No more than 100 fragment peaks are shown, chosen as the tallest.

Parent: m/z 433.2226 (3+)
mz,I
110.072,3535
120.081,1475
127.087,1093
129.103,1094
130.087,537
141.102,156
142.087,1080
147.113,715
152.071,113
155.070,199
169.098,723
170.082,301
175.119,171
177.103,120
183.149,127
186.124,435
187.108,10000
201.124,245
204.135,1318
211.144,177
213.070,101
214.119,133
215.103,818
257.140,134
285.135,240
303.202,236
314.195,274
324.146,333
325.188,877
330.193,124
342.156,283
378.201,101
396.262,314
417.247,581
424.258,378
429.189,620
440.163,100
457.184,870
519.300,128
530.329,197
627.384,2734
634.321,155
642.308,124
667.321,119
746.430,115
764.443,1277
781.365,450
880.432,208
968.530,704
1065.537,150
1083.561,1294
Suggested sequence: DVDGFHPLNVGK (prob. 99%)
Chemical formula: C58H88N16O18
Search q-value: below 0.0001
From protein: Bifunctional protein FolD (folD, P54382)
Location: 118-129
Precursor neutral mass: 1296.646 Da
Order not shown by the fragments: D1-V2, G4-F5
Peak labels: 147.11: y1, 204.14: y2, 303.20: y3, 417.25: y4, 530.33: y5, 627.38: y6, 314.20: y6^2, 764.44: y7, 968.53: y9, 1083.56: y10, 215.10: b2, 129.10: y1-18, 130.09: y1-17, 186.12: y2-18, 187.11: a2, 183.15: int(PL-28), 211.14: int(PL), 214.12: int(NV), 257.14: int(FH-28), 285.14: int(FH), 325.19: int(PLN), 342.16: int(GFH), 424.26: int(PLNV), 457.18: int(DGFH), 110.07: Imm-H, 120.08: Imm-F

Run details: Organism(s): Bacillus subtilis subsp. subtilis str. 168. Experimental condition: strain: 168. The proteins had been digested by trypsin. The data come from Q Exactive.